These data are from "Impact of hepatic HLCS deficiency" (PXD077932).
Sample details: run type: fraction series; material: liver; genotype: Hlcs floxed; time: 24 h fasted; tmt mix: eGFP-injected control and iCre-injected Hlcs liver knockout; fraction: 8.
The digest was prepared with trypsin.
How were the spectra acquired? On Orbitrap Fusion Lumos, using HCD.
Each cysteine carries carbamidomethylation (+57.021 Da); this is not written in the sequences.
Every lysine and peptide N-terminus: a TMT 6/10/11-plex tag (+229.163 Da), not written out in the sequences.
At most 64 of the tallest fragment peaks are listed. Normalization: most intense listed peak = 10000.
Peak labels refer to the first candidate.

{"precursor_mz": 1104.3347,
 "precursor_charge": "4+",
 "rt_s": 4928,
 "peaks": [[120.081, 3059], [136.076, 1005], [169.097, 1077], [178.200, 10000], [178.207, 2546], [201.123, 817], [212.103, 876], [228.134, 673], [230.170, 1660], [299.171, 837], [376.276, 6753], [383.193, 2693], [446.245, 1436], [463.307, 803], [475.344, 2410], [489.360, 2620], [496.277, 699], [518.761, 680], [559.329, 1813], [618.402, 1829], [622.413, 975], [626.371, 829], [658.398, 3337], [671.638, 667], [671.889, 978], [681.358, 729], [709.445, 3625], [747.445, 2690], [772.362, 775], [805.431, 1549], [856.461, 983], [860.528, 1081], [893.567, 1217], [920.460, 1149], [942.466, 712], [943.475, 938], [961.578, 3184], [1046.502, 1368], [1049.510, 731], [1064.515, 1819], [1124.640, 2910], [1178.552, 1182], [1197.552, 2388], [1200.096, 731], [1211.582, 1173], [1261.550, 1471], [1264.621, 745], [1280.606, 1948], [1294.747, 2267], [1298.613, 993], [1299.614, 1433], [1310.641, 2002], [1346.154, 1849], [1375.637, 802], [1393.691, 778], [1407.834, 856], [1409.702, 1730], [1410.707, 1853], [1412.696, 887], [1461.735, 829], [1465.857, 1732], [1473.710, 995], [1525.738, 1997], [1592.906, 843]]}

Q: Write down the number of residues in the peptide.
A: 37 residues long.

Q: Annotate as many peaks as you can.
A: y1+ = 376.276, y2+ = 489.360, y3+ = 618.402, y4+ = 747.445, y5+ = 860.528, y6+ = 961.578, y7+ = 1124.640, y9+ = 1294.747, y10+ = 1407.834, y12+ = 1592.906, b2+ = 446.245, b3+ = 559.329, b4+ = 658.398, b5+ = 805.431, b6+ = 920.460, b8+ = 1064.515, b9+ = 1211.582, b10+ = 1298.613, b12+ = 1525.738, b6-CH4SO+ = 856.461, b8-H2O+ = 1046.502, b10-H2O+ = 1280.606, b11-H2O+ = 1393.691, b12-CH4SO+ = 1461.735, int PA = 169.097, int SI = 201.123, int NP = 212.103, int IN = 228.134, int IGQ = 299.171, int PAVD = 383.193, int PAVDI = 496.277, imm F = 120.081, imm Y = 136.076, cleaved tag = 230.170, b10+ iso1 = 1299.614

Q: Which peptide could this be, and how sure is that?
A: TDIVM[+15.9949]DGSFSINPAVDIGQIEGAFVQGLGLYTLEELK
Match confidence: firm, 99%

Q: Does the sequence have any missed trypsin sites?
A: None.

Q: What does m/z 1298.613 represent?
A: m/z 1298.613 = b10+; the first 10 residues (TDIVMDGSFS), charge 1+.